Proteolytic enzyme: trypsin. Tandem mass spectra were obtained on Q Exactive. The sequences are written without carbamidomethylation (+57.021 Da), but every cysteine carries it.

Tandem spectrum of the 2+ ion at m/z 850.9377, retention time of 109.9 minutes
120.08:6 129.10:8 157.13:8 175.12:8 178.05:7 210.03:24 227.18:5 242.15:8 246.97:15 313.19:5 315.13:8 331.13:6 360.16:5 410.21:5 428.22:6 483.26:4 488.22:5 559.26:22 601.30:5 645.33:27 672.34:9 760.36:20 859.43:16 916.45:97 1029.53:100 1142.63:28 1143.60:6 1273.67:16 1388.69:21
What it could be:
1. LAGADMIIGVDLNNER, probability 0.99
Modified residues: none; Chemical formula: C71H121N21O25S; Explained intensity: 83%; Backbone bonds with an ion: 10 of 15; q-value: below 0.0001; Measured neutral mass: 1699.861 Da
Annotated peaks: 157.13 (a2), 175.12 (y1), 227.18 (internal II), 242.15 (b3), 313.19 (b4), 315.13 (internal AGAD), 360.16 (internal DMI), 410.21 (b5-H2O), 428.22 (b5), 559.26 (b6), 645.33 (y5), 672.34 (b7), 760.36 (y6), 859.43 (y7), 916.45 (y8), 1029.53 (y9), 1142.63 (y10), 1273.67 (y11), 1388.69 (y12)